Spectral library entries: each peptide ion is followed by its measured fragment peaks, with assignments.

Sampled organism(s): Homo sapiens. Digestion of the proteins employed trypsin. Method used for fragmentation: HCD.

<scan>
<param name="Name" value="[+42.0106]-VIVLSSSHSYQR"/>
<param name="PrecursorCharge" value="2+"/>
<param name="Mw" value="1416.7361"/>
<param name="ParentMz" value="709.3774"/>
<peakList>
  <pt mz="110.073" intensity="4" ann="imm(H)"/>
  <pt mz="111.071" intensity="9"/>
  <pt mz="111.079" intensity="5"/>
  <pt mz="120.082" intensity="4"/>
  <pt mz="136.076" intensity="6" ann="imm(Y)"/>
  <pt mz="175.119" intensity="12" ann="y1"/>
  <pt mz="185.166" intensity="6" ann="int IV-CO"/>
  <pt mz="190.419" intensity="5"/>
  <pt mz="195.755" intensity="5"/>
  <pt mz="199.181" intensity="9"/>
  <pt mz="206.882" intensity="5"/>
  <pt mz="213.161" intensity="8" ann="int IV"/>
  <pt mz="213.994" intensity="61"/>
  <pt mz="230.012" intensity="23"/>
  <pt mz="231.020" intensity="11"/>
  <pt mz="255.020" intensity="32"/>
  <pt mz="255.171" intensity="100" ann="b2"/>
  <pt mz="255.992" intensity="28"/>
  <pt mz="271.015" intensity="24"/>
  <pt mz="275.009" intensity="37"/>
  <pt mz="284.008" intensity="8"/>
  <pt mz="284.320" intensity="6"/>
  <pt mz="288.040" intensity="6"/>
  <pt mz="289.027" intensity="10"/>
  <pt mz="299.995" intensity="7"/>
  <pt mz="301.782" intensity="6"/>
  <pt mz="305.993" intensity="25"/>
  <pt mz="313.026" intensity="26"/>
  <pt mz="317.020" intensity="46"/>
  <pt mz="323.171" intensity="6"/>
  <pt mz="337.023" intensity="31"/>
  <pt mz="354.240" intensity="66" ann="b3"/>
  <pt mz="389.652" intensity="7"/>
  <pt mz="467.328" intensity="9" ann="b4"/>
  <pt mz="532.761" intensity="9" ann="y9^2"/>
  <pt mz="553.277" intensity="12" ann="y4"/>
  <pt mz="584.819" intensity="8"/>
  <pt mz="690.334" intensity="10" ann="y5"/>
  <pt mz="777.368" intensity="11" ann="y6"/>
  <pt mz="864.396" intensity="21" ann="y7"/>
  <pt mz="867.800" intensity="7"/>
  <pt mz="951.428" intensity="91" ann="y8"/>
  <pt mz="1064.522" intensity="56" ann="y9"/>
  <pt mz="1175.523" intensity="8"/>
  <pt mz="1352.458" intensity="9"/>
</peakList>
</scan>
How sure: very strong

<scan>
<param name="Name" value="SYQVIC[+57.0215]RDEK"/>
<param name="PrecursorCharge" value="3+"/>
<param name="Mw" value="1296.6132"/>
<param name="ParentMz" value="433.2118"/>
<peakList>
  <pt mz="98.985" intensity="41"/>
  <pt mz="101.071" intensity="9" ann="imm(Q)"/>
  <pt mz="101.108" intensity="2" ann="imm(K)"/>
  <pt mz="112.895" intensity="2"/>
  <pt mz="127.051" intensity="2"/>
  <pt mz="129.102" intensity="10" ann="y1-H2O"/>
  <pt mz="130.086" intensity="2" ann="y1-NH3"/>
  <pt mz="133.043" intensity="2" ann="imm(C(cam))"/>
  <pt mz="133.986" intensity="3"/>
  <pt mz="136.076" intensity="23" ann="imm(Y)"/>
  <pt mz="147.113" intensity="11" ann="y1"/>
  <pt mz="176.405" intensity="2"/>
  <pt mz="178.086" intensity="7"/>
  <pt mz="182.128" intensity="4"/>
  <pt mz="183.113" intensity="4"/>
  <pt mz="185.165" intensity="2"/>
  <pt mz="200.139" intensity="4" ann="int QV-CO"/>
  <pt mz="208.953" intensity="13"/>
  <pt mz="210.951" intensity="19"/>
  <pt mz="218.458" intensity="2"/>
  <pt mz="218.479" intensity="2"/>
  <pt mz="223.108" intensity="100" ann="a2"/>
  <pt mz="228.135" intensity="2" ann="int QV"/>
  <pt mz="240.133" intensity="2"/>
  <pt mz="251.102" intensity="7" ann="b2"/>
  <pt mz="258.145" intensity="17" ann="y2-H2O"/>
  <pt mz="276.156" intensity="14" ann="y2"/>
  <pt mz="287.624" intensity="7"/>
  <pt mz="288.054" intensity="2"/>
  <pt mz="292.130" intensity="3" ann="int YQ"/>
  <pt mz="320.918" intensity="3"/>
  <pt mz="322.916" intensity="3"/>
  <pt mz="342.145" intensity="2"/>
  <pt mz="342.366" intensity="2"/>
  <pt mz="344.978" intensity="2"/>
  <pt mz="410.703" intensity="3" ann="y6^2"/>
  <pt mz="415.036" intensity="7"/>
  <pt mz="440.241" intensity="2"/>
  <pt mz="451.214" intensity="7"/>
  <pt mz="460.238" intensity="8" ann="y7^2"/>
  <pt mz="506.753" intensity="3"/>
  <pt mz="515.260" intensity="18" ann="y8-H2O^2"/>
  <pt mz="515.756" intensity="24" ann="y8-NH3^2"/>
  <pt mz="524.269" intensity="16" ann="y8^2"/>
  <pt mz="622.367" intensity="3"/>
  <pt mz="707.309" intensity="8" ann="y5"/>
  <pt mz="755.349" intensity="9"/>
  <pt mz="772.375" intensity="3"/>
  <pt mz="820.394" intensity="11" ann="y6"/>
  <pt mz="919.452" intensity="3" ann="y7"/>
  <pt mz="1129.427" intensity="2"/>
  <pt mz="1324.370" intensity="2"/>
</peakList>
</scan>
How sure: very strong

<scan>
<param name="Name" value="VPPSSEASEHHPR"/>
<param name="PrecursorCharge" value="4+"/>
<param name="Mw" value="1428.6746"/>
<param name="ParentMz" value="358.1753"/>
<peakList>
  <pt mz="110.072" intensity="34" ann="imm(H)"/>
  <pt mz="126.055" intensity="6"/>
  <pt mz="130.050" intensity="9"/>
  <pt mz="133.597" intensity="5"/>
  <pt mz="147.113" intensity="15"/>
  <pt mz="157.097" intensity="6" ann="int PS-CO"/>
  <pt mz="169.133" intensity="21" ann="a2"/>
  <pt mz="175.119" intensity="25" ann="y1"/>
  <pt mz="185.092" intensity="8" ann="int PS"/>
  <pt mz="189.087" intensity="5" ann="int SE-CO"/>
  <pt mz="195.113" intensity="5" ann="int PP"/>
  <pt mz="197.128" intensity="22" ann="b2"/>
  <pt mz="199.072" intensity="12" ann="int SE-H2O"/>
  <pt mz="205.119" intensity="12" ann="y3^2"/>
  <pt mz="213.087" intensity="9"/>
  <pt mz="217.082" intensity="7" ann="int SE"/>
  <pt mz="249.098" intensity="5" ann="int EH-H2O"/>
  <pt mz="254.113" intensity="4"/>
  <pt mz="254.162" intensity="4" ann="y2-H2O"/>
  <pt mz="255.145" intensity="4" ann="y2-NH3"/>
  <pt mz="258.098" intensity="5"/>
  <pt mz="262.139" intensity="13"/>
  <pt mz="264.134" intensity="9" ann="int PPS-H2O"/>
  <pt mz="267.109" intensity="5" ann="int EH"/>
  <pt mz="272.171" intensity="100" ann="y2"/>
  <pt mz="273.648" intensity="51" ann="y4^2"/>
  <pt mz="275.125" intensity="9" ann="int HH"/>
  <pt mz="282.145" intensity="12" ann="int PPS"/>
  <pt mz="329.165" intensity="7" ann="y5-H2O^2"/>
  <pt mz="333.155" intensity="7"/>
  <pt mz="336.130" intensity="6" ann="int SEH-H2O"/>
  <pt mz="338.169" intensity="4" ann="y5^2"/>
  <pt mz="341.182" intensity="8"/>
  <pt mz="351.166" intensity="12"/>
  <pt mz="354.138" intensity="5" ann="int SEH"/>
  <pt mz="363.202" intensity="11" ann="b4-H2O"/>
  <pt mz="369.177" intensity="8" ann="int PPSS"/>
  <pt mz="373.213" intensity="7"/>
  <pt mz="381.213" intensity="10" ann="b4"/>
  <pt mz="381.686" intensity="29" ann="y6^2"/>
  <pt mz="397.181" intensity="4"/>
  <pt mz="408.199" intensity="10" ann="y7-H2O^2"/>
  <pt mz="409.231" intensity="58" ann="y3"/>
  <pt mz="412.194" intensity="5"/>
  <pt mz="417.204" intensity="34" ann="y7^2"/>
  <pt mz="432.224" intensity="6"/>
  <pt mz="440.249" intensity="5" ann="a5"/>
  <pt mz="444.544" intensity="4"/>
  <pt mz="450.236" intensity="17" ann="b5-H2O"/>
  <pt mz="468.245" intensity="7" ann="b5"/>
  <pt mz="472.720" intensity="12" ann="y8-H2O^2"/>
  <pt mz="491.199" intensity="5" ann="int SEHH"/>
  <pt mz="498.222" intensity="13" ann="int PPSSE"/>
  <pt mz="516.233" intensity="4" ann="y9-H2O^2"/>
  <pt mz="525.242" intensity="6" ann="y9^2"/>
  <pt mz="534.242" intensity="5"/>
  <pt mz="536.208" intensity="5"/>
  <pt mz="546.289" intensity="34" ann="y4"/>
  <pt mz="562.240" intensity="6"/>
  <pt mz="568.759" intensity="8" ann="y10^2"/>
  <pt mz="569.252" intensity="6" ann="int PPSSEA"/>
  <pt mz="597.286" intensity="7" ann="b6"/>
  <pt mz="675.329" intensity="7" ann="y5"/>
  <pt mz="762.359" intensity="7" ann="y6"/>
</peakList>
</scan>
How sure: very strong

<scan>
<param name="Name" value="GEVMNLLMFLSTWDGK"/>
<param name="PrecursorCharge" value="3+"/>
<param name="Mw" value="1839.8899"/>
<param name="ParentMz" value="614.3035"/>
<peakList>
  <pt mz="111.203" intensity="3"/>
  <pt mz="120.081" intensity="74" ann="imm(F)"/>
  <pt mz="124.040" intensity="6"/>
  <pt mz="129.102" intensity="13" ann="y1-H2O"/>
  <pt mz="130.066" intensity="3"/>
  <pt mz="130.086" intensity="4" ann="y1-NH3"/>
  <pt mz="141.066" intensity="28"/>
  <pt mz="147.113" intensity="3" ann="y1"/>
  <pt mz="155.118" intensity="4"/>
  <pt mz="159.076" intensity="27" ann="a2"/>
  <pt mz="159.090" intensity="6" ann="imm(W)"/>
  <pt mz="184.073" intensity="14"/>
  <pt mz="186.123" intensity="5" ann="y2-H2O"/>
  <pt mz="187.071" intensity="42" ann="b2"/>
  <pt mz="187.087" intensity="3"/>
  <pt mz="189.086" intensity="3" ann="int ST"/>
  <pt mz="200.139" intensity="6" ann="int NL-CO"/>
  <pt mz="201.124" intensity="4" ann="int LS"/>
  <pt mz="203.121" intensity="5" ann="int VM-CO"/>
  <pt mz="204.134" intensity="36" ann="y2"/>
  <pt mz="206.099" intensity="4"/>
  <pt mz="217.137" intensity="4"/>
  <pt mz="228.135" intensity="4" ann="int NL"/>
  <pt mz="229.119" intensity="3" ann="int EV"/>
  <pt mz="231.116" intensity="4" ann="int VM"/>
  <pt mz="233.165" intensity="16" ann="int FL-CO"/>
  <pt mz="246.090" intensity="23" ann="int MN"/>
  <pt mz="251.121" intensity="18" ann="int MF-CO"/>
  <pt mz="258.144" intensity="3" ann="a3"/>
  <pt mz="261.159" intensity="3" ann="int FL"/>
  <pt mz="279.116" intensity="6" ann="int MF"/>
  <pt mz="285.087" intensity="4"/>
  <pt mz="286.138" intensity="15" ann="b3"/>
  <pt mz="314.151" intensity="3"/>
  <pt mz="319.160" intensity="32" ann="y3"/>
  <pt mz="341.218" intensity="18" ann="int NLL"/>
  <pt mz="345.161" intensity="10" ann="int VMN"/>
  <pt mz="359.174" intensity="12" ann="int MNL"/>
  <pt mz="392.199" intensity="3" ann="int LMF"/>
  <pt mz="413.221" intensity="4"/>
  <pt mz="427.237" intensity="6"/>
  <pt mz="431.231" intensity="3"/>
  <pt mz="455.232" intensity="6"/>
  <pt mz="488.215" intensity="3" ann="y4-NH3"/>
  <pt mz="490.193" intensity="4" ann="int STWD"/>
  <pt mz="505.237" intensity="34" ann="y4"/>
  <pt mz="526.309" intensity="4"/>
  <pt mz="528.216" intensity="4"/>
  <pt mz="606.286" intensity="35" ann="y5"/>
  <pt mz="627.279" intensity="6" ann="b6-NH3"/>
  <pt mz="640.271" intensity="13"/>
  <pt mz="644.306" intensity="12" ann="b6"/>
  <pt mz="675.306" intensity="11" ann="y6-H2O"/>
  <pt mz="693.319" intensity="100" ann="y6"/>
  <pt mz="725.063" intensity="3"/>
  <pt mz="729.397" intensity="4"/>
  <pt mz="740.366" intensity="11" ann="b7-NH3"/>
  <pt mz="762.833" intensity="4"/>
  <pt mz="788.397" intensity="4" ann="y7-H2O"/>
  <pt mz="806.401" intensity="35" ann="y7"/>
  <pt mz="872.819" intensity="3"/>
  <pt mz="953.466" intensity="22" ann="y8"/>
  <pt mz="1084.514" intensity="10" ann="y9"/>
  <pt mz="1400.455" intensity="4"/>
</peakList>
</scan>
How sure: very strong

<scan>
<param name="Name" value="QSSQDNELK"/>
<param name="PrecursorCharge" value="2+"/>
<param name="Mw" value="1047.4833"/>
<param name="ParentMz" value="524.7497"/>
<peakList>
  <pt mz="101.071" intensity="27" ann="a1"/>
  <pt mz="102.055" intensity="12" ann="imm(E)"/>
  <pt mz="105.066" intensity="11"/>
  <pt mz="110.072" intensity="12"/>
  <pt mz="126.055" intensity="23"/>
  <pt mz="127.087" intensity="6"/>
  <pt mz="129.066" intensity="7"/>
  <pt mz="129.102" intensity="61" ann="y1-H2O"/>
  <pt mz="130.086" intensity="54" ann="y1-NH3"/>
  <pt mz="147.113" intensity="87" ann="y1"/>
  <pt mz="153.066" intensity="8"/>
  <pt mz="155.082" intensity="13"/>
  <pt mz="170.092" intensity="17"/>
  <pt mz="171.077" intensity="28"/>
  <pt mz="175.119" intensity="10"/>
  <pt mz="181.061" intensity="16"/>
  <pt mz="188.103" intensity="19" ann="a2"/>
  <pt mz="198.088" intensity="27" ann="b2-H2O"/>
  <pt mz="199.072" intensity="18" ann="b2-NH3"/>
  <pt mz="204.134" intensity="9"/>
  <pt mz="216.098" intensity="27" ann="b2"/>
  <pt mz="230.077" intensity="8" ann="int DN"/>
  <pt mz="240.098" intensity="8"/>
  <pt mz="242.186" intensity="6" ann="y2-H2O"/>
  <pt mz="244.093" intensity="16" ann="int QD"/>
  <pt mz="260.197" intensity="54" ann="y2"/>
  <pt mz="267.109" intensity="17"/>
  <pt mz="268.092" intensity="8"/>
  <pt mz="285.120" intensity="14" ann="b3-H2O"/>
  <pt mz="303.129" intensity="13" ann="b3"/>
  <pt mz="341.108" intensity="7" ann="int DNE-H2O"/>
  <pt mz="359.119" intensity="17" ann="int DNE"/>
  <pt mz="371.230" intensity="11" ann="y3-H2O"/>
  <pt mz="385.174" intensity="15"/>
  <pt mz="389.241" intensity="9" ann="y3"/>
  <pt mz="399.686" intensity="7"/>
  <pt mz="408.691" intensity="13" ann="y7-NH3^2"/>
  <pt mz="413.177" intensity="8" ann="b4-H2O"/>
  <pt mz="473.231" intensity="24"/>
  <pt mz="474.764" intensity="20"/>
  <pt mz="475.211" intensity="14"/>
  <pt mz="484.221" intensity="7"/>
  <pt mz="489.712" intensity="7"/>
  <pt mz="503.282" intensity="35" ann="y4"/>
  <pt mz="506.744" intensity="6"/>
  <pt mz="507.235" intensity="9"/>
  <pt mz="515.744" intensity="100" ann="precursor-H2O^2"/>
  <pt mz="528.206" intensity="25" ann="b5-H2O"/>
  <pt mz="529.199" intensity="9"/>
  <pt mz="574.211" intensity="7"/>
  <pt mz="618.309" intensity="62" ann="y5"/>
  <pt mz="642.246" intensity="16" ann="b6-H2O"/>
  <pt mz="718.347" intensity="8"/>
  <pt mz="729.341" intensity="36" ann="y6-NH3"/>
  <pt mz="743.298" intensity="9"/>
  <pt mz="746.368" intensity="15" ann="y6"/>
  <pt mz="771.290" intensity="46" ann="b7-H2O"/>
  <pt mz="772.274" intensity="22" ann="b7-NH3"/>
  <pt mz="773.268" intensity="7"/>
  <pt mz="791.370" intensity="8"/>
  <pt mz="816.369" intensity="6" ann="y7-NH3"/>
  <pt mz="833.401" intensity="40" ann="y7"/>
  <pt mz="884.376" intensity="11" ann="b8-H2O"/>
  <pt mz="920.432" intensity="22" ann="y8"/>
</peakList>
</scan>
How sure: very strong